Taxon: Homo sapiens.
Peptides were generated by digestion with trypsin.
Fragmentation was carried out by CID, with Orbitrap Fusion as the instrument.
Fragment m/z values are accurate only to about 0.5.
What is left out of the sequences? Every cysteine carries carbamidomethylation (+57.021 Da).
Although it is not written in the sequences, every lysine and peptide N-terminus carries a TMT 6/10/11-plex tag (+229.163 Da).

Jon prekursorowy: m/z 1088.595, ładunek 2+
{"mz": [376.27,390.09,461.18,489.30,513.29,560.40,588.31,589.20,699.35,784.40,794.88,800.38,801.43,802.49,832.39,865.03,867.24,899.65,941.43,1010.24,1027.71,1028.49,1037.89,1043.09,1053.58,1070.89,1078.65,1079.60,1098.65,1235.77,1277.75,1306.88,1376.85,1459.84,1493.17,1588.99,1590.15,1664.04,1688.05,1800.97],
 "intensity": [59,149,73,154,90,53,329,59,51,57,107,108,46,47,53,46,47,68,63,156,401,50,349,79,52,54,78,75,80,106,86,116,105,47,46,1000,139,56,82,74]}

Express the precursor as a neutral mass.
Multiplying (m/z − 1.00728) by 2 gives a neutral mass of 2175.175 Da.

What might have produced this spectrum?
CVVPGQAHAQVTWHK
Confidence: near certain
Other contenders: none

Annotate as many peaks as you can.
376.27 [y1] | 513.29 [y2] | 699.35 [y3] | 800.38 [y4] | 899.65 [y5] | 1027.71 [y6] | 1098.65 [y7] | 1235.77 [y8] | 1306.88 [y9] | 1588.99 [y12] | 794.88 [y12(2+)] | 1688.05 [y13] | 390.09 [b1] | 489.30 [b2] | 588.31 [b3] | 941.43 [b7] | 1078.65 [b8] | 1277.75 [b10] | 1376.85 [b11] | 1664.04 [b13] | 1800.97 [b14] | 1459.84 [b12-18] | 461.18 [a2] | 560.40 [a3] | 589.20 [b3 isotope] | 801.43 [y4 isotope] | 1590.15 [y12 isotope]

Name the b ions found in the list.
b1, b2, b3, b7, b8, b10, b11, b13 and b14.

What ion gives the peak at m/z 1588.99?
The ion y12 gives the peak at m/z 1588.99; it corresponds to the last 12 residues (PGQAHAQVTWHK), charge 1+.

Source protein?
Basement membrane-specific heparan sulfate proteoglycan core protein (HSPG2, P98160), residues 2173 to 2187.

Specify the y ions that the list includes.
y1, y2, y3, y4, y5, y6, y7, y8, y9, y12 and y13.